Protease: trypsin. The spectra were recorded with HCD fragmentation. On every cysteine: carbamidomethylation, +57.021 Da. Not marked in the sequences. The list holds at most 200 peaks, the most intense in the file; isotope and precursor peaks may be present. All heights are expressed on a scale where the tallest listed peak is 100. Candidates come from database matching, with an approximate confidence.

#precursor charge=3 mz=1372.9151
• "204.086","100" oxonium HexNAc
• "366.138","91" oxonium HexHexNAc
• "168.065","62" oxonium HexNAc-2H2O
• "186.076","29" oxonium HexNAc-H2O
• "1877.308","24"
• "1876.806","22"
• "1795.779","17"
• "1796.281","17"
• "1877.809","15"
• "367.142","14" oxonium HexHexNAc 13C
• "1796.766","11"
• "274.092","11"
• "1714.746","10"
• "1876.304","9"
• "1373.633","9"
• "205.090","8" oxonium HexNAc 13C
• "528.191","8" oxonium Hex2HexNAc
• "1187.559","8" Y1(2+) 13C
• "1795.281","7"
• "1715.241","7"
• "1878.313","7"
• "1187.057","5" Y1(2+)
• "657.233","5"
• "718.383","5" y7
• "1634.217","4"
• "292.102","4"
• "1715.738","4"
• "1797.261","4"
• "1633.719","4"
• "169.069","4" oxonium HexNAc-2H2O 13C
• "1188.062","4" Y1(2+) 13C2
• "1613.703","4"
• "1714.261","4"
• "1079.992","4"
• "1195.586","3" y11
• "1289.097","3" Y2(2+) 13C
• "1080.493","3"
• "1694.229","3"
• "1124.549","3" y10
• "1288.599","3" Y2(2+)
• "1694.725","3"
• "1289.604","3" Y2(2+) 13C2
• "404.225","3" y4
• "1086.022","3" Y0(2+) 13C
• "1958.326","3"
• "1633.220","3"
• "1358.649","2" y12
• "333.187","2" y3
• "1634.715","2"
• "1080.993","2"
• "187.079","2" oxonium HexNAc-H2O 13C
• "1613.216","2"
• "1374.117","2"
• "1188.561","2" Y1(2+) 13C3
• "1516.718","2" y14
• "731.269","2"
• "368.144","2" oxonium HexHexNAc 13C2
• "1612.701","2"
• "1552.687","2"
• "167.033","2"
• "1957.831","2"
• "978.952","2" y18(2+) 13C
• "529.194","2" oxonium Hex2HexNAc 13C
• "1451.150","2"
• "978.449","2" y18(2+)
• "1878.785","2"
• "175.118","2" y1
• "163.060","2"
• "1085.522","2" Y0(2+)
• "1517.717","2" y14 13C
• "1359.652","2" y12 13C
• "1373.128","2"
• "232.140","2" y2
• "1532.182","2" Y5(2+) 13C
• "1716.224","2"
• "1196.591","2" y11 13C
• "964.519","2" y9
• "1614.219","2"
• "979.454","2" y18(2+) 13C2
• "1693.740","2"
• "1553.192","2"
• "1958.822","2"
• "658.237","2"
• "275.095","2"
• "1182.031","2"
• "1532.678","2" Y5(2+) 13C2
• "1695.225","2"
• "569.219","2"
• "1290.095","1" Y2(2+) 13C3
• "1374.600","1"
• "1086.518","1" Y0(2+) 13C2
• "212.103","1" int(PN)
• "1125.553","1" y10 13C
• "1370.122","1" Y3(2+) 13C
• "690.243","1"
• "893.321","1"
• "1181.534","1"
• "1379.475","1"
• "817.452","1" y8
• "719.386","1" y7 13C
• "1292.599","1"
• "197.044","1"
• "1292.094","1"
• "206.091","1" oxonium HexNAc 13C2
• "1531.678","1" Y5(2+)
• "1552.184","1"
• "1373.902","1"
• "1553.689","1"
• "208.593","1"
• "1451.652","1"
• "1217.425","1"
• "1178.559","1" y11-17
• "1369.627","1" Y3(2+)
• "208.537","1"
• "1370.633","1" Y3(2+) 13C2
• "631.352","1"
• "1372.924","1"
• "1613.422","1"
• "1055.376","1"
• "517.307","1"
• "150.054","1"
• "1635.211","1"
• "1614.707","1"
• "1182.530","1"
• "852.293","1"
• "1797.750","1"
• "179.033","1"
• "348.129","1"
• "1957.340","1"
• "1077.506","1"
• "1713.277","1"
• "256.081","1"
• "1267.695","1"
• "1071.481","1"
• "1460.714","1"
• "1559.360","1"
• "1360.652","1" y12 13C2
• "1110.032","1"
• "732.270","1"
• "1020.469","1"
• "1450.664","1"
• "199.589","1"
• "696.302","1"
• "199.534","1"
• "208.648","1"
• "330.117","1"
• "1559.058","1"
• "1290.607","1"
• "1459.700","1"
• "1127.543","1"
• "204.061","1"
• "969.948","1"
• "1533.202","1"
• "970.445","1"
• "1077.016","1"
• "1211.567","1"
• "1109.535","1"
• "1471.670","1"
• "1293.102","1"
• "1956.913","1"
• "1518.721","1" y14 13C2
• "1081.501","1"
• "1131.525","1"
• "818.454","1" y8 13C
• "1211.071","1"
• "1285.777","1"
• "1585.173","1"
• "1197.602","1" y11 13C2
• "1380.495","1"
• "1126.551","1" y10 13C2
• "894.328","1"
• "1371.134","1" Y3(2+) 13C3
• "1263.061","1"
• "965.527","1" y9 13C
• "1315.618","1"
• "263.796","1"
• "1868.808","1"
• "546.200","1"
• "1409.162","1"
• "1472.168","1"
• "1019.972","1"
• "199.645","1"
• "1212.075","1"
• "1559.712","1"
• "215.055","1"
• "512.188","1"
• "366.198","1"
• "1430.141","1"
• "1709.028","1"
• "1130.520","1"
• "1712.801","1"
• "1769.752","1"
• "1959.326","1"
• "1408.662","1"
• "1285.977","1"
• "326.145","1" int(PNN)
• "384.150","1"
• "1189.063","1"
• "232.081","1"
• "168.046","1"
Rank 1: ITPNNNGTYACFVSNLATGR plus an N-glycan near 1947 Da; its composition is open (0.90)